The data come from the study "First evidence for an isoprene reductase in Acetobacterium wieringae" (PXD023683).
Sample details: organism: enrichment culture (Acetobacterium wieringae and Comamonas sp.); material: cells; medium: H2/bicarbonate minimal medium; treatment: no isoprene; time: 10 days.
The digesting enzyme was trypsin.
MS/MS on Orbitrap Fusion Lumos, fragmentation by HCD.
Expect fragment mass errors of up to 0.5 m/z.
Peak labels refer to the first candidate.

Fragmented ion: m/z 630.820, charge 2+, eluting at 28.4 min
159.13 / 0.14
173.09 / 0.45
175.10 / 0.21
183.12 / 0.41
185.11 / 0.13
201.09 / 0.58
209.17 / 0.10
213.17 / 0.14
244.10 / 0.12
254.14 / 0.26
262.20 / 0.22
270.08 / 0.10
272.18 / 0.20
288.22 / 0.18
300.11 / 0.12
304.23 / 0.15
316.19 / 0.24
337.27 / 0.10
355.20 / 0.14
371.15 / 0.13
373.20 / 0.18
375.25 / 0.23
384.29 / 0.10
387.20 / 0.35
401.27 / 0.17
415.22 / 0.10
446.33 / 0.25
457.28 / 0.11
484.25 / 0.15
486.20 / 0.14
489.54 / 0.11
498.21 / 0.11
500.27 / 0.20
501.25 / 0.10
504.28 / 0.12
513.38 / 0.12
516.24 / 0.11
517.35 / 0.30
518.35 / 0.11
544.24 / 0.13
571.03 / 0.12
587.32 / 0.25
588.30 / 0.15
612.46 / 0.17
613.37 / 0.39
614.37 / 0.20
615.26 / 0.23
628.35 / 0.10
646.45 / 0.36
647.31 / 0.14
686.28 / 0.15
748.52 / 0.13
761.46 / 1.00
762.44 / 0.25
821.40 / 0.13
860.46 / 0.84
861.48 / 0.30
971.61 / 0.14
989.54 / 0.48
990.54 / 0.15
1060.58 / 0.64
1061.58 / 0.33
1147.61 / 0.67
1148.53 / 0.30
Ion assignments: a2 = 173.09, b2-H2O = 183.12, b2 = 201.09, y2-H2O or a3 = 244.10, b3-H2O = 254.14, y2 = 262.20, b3 = 272.18, a4 = 373.20, y3 = 375.25, b4 = 401.27, y4 = 446.33, b5 = 500.27, y5 = 517.35, y5 isotope = 518.35, a6 = 587.32, b6 = 615.26, y6-H2O = 628.35, y6 = 646.45, y6 isotope = 647.31, y7 = 761.46, y7 isotope = 762.44, y8 = 860.46, y8 isotope = 861.48, y9 = 989.54, y9 isotope = 990.54, y10 = 1060.58, y10 isotope = 1061.58, y11 = 1147.61, y11 isotope = 1148.53
Assignment: LSAEVDEAAIDK (confidence 0.99)
Theoretical neutral mass: 1259.6245 Da
Share of listed intensity explained: 65%
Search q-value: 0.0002
Measured neutral mass: 1259.625 Da
Order not shown by the fragments: D11-K12